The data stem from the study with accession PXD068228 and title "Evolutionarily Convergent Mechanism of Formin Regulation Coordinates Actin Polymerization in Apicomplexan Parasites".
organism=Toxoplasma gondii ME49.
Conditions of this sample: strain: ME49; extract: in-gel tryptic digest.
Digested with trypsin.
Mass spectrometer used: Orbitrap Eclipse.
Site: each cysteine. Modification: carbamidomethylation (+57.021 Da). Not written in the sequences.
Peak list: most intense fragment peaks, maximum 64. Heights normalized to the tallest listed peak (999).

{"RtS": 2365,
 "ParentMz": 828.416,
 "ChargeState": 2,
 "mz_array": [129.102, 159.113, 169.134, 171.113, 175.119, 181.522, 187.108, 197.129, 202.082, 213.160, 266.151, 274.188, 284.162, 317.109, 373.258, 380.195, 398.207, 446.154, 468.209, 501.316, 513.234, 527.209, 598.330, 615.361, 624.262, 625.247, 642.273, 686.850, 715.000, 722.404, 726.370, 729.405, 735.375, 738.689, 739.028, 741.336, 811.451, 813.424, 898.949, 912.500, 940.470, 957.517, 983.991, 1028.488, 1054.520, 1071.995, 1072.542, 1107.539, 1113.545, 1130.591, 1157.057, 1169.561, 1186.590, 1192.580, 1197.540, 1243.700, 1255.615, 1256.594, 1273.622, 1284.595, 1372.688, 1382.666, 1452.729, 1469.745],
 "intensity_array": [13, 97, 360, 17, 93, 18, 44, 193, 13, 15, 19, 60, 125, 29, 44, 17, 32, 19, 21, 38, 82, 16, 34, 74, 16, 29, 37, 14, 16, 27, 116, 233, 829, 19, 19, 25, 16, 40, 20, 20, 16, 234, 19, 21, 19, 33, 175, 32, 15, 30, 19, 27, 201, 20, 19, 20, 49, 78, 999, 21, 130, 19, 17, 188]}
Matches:
#1 SVPVSNDEVNNQVVR | 0.90
Elemental formula: C68H114N22O26; Calculated mass: 1654.8275 Da; Matched intensity: 88%; Protein: serine--tRNA ligase (TGME49_251690, A0A125YTP8); Residues whose order the peaks leave open: S1-V2, E8-V9
Annotated peaks: 159.113 (a2) | 169.134 (int. VP-CO) | 175.119 (y1) | 187.108 (b2) | 197.129 (int. VP) | 202.082 (int. SN) | 266.151 (b3-H2O) | 274.188 (y2) | 284.162 (b3) | 317.109 (int. SND) | 373.258 (y3) | 398.207 (int. PVSN) | 446.154 (int. SNDE) | 501.316 (y4) | 513.234 (int. PVSND) | 598.330 (y5-NH3) | 615.361 (y5) | 642.273 (int. PVSNDE) | 686.850 (y12 2+) | 726.370 (y13-H2O 2+) | 729.405 (y6) | 735.375 (y13 2+) | 811.451 (y7-NH3) | 957.517 (y8) | 1072.542 (y9) | 1169.561 (y10-NH3) | 1186.590 (y10) | 1255.615 (y11-H2O) | 1256.594 (y11-NH3) | 1273.622 (y11) | 1372.688 (y12) | 1382.666 (b13) | 1452.729 (y13-NH3) | 1469.745 (y13)